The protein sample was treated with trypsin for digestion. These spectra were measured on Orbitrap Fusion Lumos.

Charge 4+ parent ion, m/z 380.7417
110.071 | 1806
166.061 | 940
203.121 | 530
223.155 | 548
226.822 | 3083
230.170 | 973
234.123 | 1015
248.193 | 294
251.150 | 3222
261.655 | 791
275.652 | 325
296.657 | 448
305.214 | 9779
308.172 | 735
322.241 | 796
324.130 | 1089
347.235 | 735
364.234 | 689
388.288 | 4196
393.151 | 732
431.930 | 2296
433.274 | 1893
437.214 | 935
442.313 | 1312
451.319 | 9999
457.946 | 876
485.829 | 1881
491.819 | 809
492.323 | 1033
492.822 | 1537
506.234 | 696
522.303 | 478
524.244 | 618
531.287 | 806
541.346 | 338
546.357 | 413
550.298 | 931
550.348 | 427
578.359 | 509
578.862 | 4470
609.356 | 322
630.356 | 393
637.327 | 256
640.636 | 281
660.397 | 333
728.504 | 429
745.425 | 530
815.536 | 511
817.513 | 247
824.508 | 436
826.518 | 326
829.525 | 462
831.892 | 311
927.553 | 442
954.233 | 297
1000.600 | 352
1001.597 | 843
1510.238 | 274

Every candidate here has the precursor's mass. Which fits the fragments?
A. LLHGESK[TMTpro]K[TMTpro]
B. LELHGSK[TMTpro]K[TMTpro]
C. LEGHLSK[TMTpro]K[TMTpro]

The answer is A, LLHGESK[TMTpro]K[TMTpro]. A count of matched b and y ions gives 10 for A, 6 for B and 7 for C.

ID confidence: high
Peak labels:
* 451.319 = y1
* 442.313 = y2^2
* 485.829 = y3^2
* 550.348 = y4^2
* 578.862 = y5^2
* 431.930 = y6^3
* 364.234 = b3
* 550.298 = b5
* 275.652 = b5^2
* 637.327 = b6
* 541.346 = y4-H2O^2
* 522.303 = a5
* 308.172 = LHG internal
* 324.130 = HGE internal
* 437.214 = LHGE internal
* 110.071 = Imm-H
* 305.214 = tag ion